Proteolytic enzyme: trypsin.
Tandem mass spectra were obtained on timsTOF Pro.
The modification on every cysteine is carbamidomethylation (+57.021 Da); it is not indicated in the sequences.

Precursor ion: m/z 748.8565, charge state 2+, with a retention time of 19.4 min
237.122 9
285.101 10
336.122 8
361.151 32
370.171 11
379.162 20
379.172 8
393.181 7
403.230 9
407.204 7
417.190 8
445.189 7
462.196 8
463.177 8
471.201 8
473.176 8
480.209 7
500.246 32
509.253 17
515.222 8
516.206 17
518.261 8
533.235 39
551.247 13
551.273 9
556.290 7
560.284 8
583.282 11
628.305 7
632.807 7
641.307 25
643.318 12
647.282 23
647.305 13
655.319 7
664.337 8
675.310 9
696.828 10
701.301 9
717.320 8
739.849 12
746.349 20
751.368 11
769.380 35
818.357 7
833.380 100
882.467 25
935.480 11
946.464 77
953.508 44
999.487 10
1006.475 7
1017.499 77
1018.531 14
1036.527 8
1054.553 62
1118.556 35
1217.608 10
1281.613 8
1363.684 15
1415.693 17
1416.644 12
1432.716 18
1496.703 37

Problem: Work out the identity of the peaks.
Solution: 500.246 y4 | 647.282 y5 | 746.349 y6 | 833.380 y7 | 417.190 y7 2+ | 946.464 y8 | 1017.499 y9 | 509.253 y9 2+ | 1118.556 y10 | 1281.613 y11 | 641.307 y11 2+ | 379.162 b3 | 480.209 b4 | 551.247 b5 | 664.337 b6 | 751.368 b7 | 583.282 y5-CH4SO | 769.380 y7-CH4SO | 882.467 y8-CH4SO | 953.508 y9-CH4SO | 999.487 y9-H2O | 1054.553 y10-CH4SO | 551.273 y10-NH3 2+ | 1217.608 y11-CH4SO | 632.807 y11-NH3 2+ | 361.151 b3-H2O | 462.196 b4-H2O | 463.177 b4-NH3 | 533.235 b5-H2O | 647.305 b6-NH3 | 739.849 parent-H2O 2+ | 1496.703 parent | 285.101 M[Oxidation]H internal | 471.201 SVM[Oxidation]H internal

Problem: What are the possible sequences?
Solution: NTYTALSVM[Oxidation]HSEK
Certainty: almost certain
Alternative assignments: nothing close

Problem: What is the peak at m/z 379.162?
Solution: The peak at m/z 379.162 comes from b3, that is, the first 3 residues (NTY), charge 1+.

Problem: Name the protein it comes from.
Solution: Hemoglobin subunit beta-4 (hbb4, P02141, Oncorhynchus mykiss), residues 84 to 96 (other genes whose proteins hold it: 3).